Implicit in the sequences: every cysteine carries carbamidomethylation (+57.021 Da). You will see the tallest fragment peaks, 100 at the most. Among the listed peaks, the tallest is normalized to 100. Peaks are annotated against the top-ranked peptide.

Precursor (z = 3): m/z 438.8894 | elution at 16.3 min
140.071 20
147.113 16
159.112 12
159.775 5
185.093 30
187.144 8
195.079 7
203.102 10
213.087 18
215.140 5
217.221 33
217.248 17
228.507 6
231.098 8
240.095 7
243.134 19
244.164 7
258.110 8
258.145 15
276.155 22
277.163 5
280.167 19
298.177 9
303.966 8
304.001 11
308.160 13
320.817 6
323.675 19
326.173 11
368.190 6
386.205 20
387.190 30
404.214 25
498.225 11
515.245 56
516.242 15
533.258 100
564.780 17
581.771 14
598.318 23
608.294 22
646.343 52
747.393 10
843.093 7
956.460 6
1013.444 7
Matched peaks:
| m/z | ion |
|---|---|
| 147.113 | y1 +K |
| 244.164 | y2 +P |
| 598.318 | y5 +PEQ |
| 956.460 | y8 +DDK |
| 564.780 | y10^2 +TA |
| 608.294 | y11^2 +S |
| 159.112 | a2 |
Putative peptide: VSTADDKPEQPK (90%)
Modifications: none | Formula: C55H91N15O22 | Calculated monoisotopic mass: 1313.6463 Da | Explained intensity: 13% | Cleavages seen: 6 of 11 | Species: Bos taurus

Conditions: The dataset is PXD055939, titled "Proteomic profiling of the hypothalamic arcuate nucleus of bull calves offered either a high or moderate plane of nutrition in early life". The sample is from Bos taurus. Recorded for this sample: material: hypothalamic arcuate nucleus. The enzyme used for digestion was trypsin. Mass spectrometer Q Exactive HF, fragmentation HCD.